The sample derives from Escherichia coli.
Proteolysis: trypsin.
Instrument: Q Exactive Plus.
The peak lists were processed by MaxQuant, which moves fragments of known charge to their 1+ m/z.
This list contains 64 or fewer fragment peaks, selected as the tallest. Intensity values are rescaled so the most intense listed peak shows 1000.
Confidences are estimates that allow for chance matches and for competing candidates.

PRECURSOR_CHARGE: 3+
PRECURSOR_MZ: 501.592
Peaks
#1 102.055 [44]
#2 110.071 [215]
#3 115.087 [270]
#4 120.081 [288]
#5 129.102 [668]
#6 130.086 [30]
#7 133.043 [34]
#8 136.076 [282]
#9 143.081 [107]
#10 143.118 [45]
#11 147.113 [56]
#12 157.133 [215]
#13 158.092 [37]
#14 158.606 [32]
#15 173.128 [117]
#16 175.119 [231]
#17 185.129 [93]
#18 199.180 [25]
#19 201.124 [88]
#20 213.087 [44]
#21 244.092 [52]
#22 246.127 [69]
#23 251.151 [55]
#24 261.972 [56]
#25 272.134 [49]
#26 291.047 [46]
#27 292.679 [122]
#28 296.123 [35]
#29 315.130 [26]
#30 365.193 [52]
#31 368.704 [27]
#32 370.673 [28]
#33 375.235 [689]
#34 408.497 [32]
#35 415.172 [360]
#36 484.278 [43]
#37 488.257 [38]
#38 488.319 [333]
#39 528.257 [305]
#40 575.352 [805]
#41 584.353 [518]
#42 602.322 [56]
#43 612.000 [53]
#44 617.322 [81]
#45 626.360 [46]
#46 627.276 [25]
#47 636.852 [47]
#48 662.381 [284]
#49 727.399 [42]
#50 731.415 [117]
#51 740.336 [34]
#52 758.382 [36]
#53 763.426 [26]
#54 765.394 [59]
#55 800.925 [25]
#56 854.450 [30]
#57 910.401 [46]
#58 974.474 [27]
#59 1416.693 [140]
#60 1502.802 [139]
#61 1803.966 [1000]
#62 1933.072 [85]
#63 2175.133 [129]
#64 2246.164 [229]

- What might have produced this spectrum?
  YNHIPDTSSLSIR, 0.99

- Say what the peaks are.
  110.07 [imm H]; 136.08 [imm Y]; 158.09 [y1-NH3]; 175.12 [y1]; 365.19 [int NHI]; 370.67 [b6^2+]; 375.24 [y3]; 415.17 [b3]; 488.26 [y9^2+]; 488.32 [y4]; 528.26 [b4]; 575.35 [y5]; 662.38 [y6]; 740.34 [b6]; 763.43 [y7]; 910.40 [b8-H2O]

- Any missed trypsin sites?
  Count: 0.

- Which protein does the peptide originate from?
  Intermembrane phospholipid transport system binding protein MlaD (mlaD, P64605), residues 90 to 102.

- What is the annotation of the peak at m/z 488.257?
  m/z 488.257 is labelled y9^2+, which refers to the last 9 residues (PDTSSLSIR), charge 2+.